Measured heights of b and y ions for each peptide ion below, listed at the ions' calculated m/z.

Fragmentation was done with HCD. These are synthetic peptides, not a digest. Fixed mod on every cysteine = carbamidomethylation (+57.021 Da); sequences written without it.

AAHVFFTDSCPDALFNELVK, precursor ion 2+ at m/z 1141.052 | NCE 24
280.140 353 b3+
379.209 999 b4+
526.277 220 b5+
602.351 208 y5+
673.346 270 b6+
749.419 181 y6+
889.420 246 b8+
961.923 190 b17++
1067.999 340 b19++
1070.014 709 y18++
1136.483 316 b10+
1145.620 705 y10+
1305.651 210 y11+
1392.683 359 y12+
1755.826 655 y15+
1902.894 340 y16+

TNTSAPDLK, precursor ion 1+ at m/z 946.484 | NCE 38
147.113 270 y1+
216.098 670 b2+
260.197 999 y2+
317.146 208 b3+
375.224 237 y3+
472.277 905 y4+
543.314 140 y5+
630.346 62 y6+
731.393 34 y7+

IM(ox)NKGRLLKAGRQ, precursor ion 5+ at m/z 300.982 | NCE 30
147.076 94 y1+
216.122 71 y4++
280.169 69 y5++
303.178 271 y2+
333.545 202 y9+++
360.199 717 y3+
376.244 87 y10+++
414.258 49 y11+++
415.239 29 b7++
431.236 999 y4+
499.815 320 y9++
559.331 166 y5+
563.862 56 y10++

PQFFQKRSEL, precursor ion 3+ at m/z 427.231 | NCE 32
132.102 794 y1+
226.119 999 b2+
373.187 612 b3+
454.253 352 y7++
504.278 519 y4+
527.788 379 y8++
574.796 343 b9++
591.817 172 y9++
632.373 900 y5+
760.431 738 y6+
776.409 132 b6+
907.500 821 y7+

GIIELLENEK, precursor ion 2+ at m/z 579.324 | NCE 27
147.113 93 y1+
171.113 537 b2+
276.155 62 y2+
284.197 487 b3+
316.666 10 y5++
373.208 13 y6++
390.198 457 y3+
413.239 431 b4+
437.729 13 y7++
494.271 705 y8++
519.241 518 y4+
526.324 245 b5+
632.325 835 y5+
639.408 66 b6+
745.409 999 y6+
768.450 36 b7+
874.452 981 y7+
987.536 503 y8+
1011.536 16 b9+

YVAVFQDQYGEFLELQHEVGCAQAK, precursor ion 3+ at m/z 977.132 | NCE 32
147.113 95 y1+
263.139 999 b2+
334.176 932 b3+
346.208 68 y3+
433.245 126 b4+
500.237 77 y9++
620.809 66 y11++
634.298 321 y6+
733.366 117 y7+
815.406 242 y14++
862.409 325 y8+
908.438 313 y16++
989.970 138 y17++
999.468 355 y9+
1053.999 76 y18++
1111.513 442 y19++
1127.526 238 y10+
1175.542 134 y20++
1240.610 381 y11+
1249.076 380 y21++
1369.653 287 y12+
1482.737 117 y13+
1629.805 261 y14+
1815.869 97 y16+

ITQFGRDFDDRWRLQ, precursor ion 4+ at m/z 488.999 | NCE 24
147.076 27 y1+
215.139 53 b2+
343.198 22 b3+
379.725 20 y5++
437.238 207 y6++
537.599 72 y12+++
568.286 36 y8++
580.285 461 y13+++
602.341 12 y4+
613.968 999 y14+++

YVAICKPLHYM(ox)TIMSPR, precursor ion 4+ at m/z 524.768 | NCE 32
175.119 109 y1+
245.626 14 y4++
263.139 397 b2+
272.172 119 y2+
334.176 157 b3+
359.204 326 y3+
447.260 126 b4+
464.898 14 b11+++
490.244 999 y4+
507.741 82 y8++
541.794 35 b9++
550.604 313 y13+++
576.270 184 y9++
588.298 188 y14+++
603.328 165 y5+
607.291 90 b5+
611.977 900 y15+++
623.326 40 b10++
632.812 37 y10++
645.000 284 y16+++
681.339 582 y11++
696.844 54 b11++
704.376 232 y6+
735.386 13 b6+
745.386 277 y12++
747.368 55 b12++
803.910 15 b13++
825.402 538 y13++
851.411 100 y7+
881.944 77 y14++
917.462 27 y15++
1014.475 79 y8+
1151.534 24 y9+
1361.670 42 y11+

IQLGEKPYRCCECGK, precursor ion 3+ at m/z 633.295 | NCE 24
147.113 32 y1+
204.134 20 y2+
242.150 446 b2+
355.234 60 b3+
364.165 33 y3+
412.255 7 b4+
541.298 17 b5+
615.247 99 y9++
679.294 78 y10++
743.815 38 y11++
767.861 21 b12++
772.326 439 y12++
813.269 8 y6+
828.868 999 y13++
847.876 10 b13++
876.387 19 b14++
892.897 100 y14++
1229.486 17 y9+

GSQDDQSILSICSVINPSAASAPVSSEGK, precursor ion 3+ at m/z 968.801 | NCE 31
204.134 69 y2+
420.209 121 y4+
507.241 198 y5+
594.299 237 y13++
631.232 107 b6+
703.362 999 y7+
774.399 269 y8+
831.348 102 b8+
861.431 370 y9+
932.468 360 y10+
944.432 116 b9+
1090.537 183 y12+
1187.590 931 y13+
1301.633 324 y14+
1414.717 113 y15+

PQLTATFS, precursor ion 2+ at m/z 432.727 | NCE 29
106.050 744 y1+
226.119 999 b2+
253.118 430 y2+
339.203 674 b3+
440.250 284 b4+
511.287 268 b5+
612.335 242 b6+
767.393 53 y7+

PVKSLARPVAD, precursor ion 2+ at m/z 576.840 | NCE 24
134.045 126 y1+
197.128 328 b2+
205.082 114 y2+
325.223 212 b3+
401.203 103 y4+
412.255 131 b4+
474.803 157 b9++
478.780 999 y9++
510.322 206 b10++
525.340 102 b5+
528.314 159 y10++
557.304 91 y5+
596.377 52 b6+
628.341 263 y6+
741.425 150 y7+
752.478 116 b7+
828.457 647 y8+
956.552 465 y9+
1055.621 40 y10+

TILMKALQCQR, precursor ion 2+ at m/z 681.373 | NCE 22
175.119 220 y1+
215.139 198 b2+
328.223 438 b3+
452.245 91 y7++
459.264 116 b4+
463.208 214 y3+
517.765 253 y8++
574.307 999 y9++
587.359 90 b5+
591.267 288 y4+
658.396 184 b6+
704.351 423 y5+
775.388 771 y6+
903.483 276 y7+
1034.523 194 y8+
1147.607 105 y9+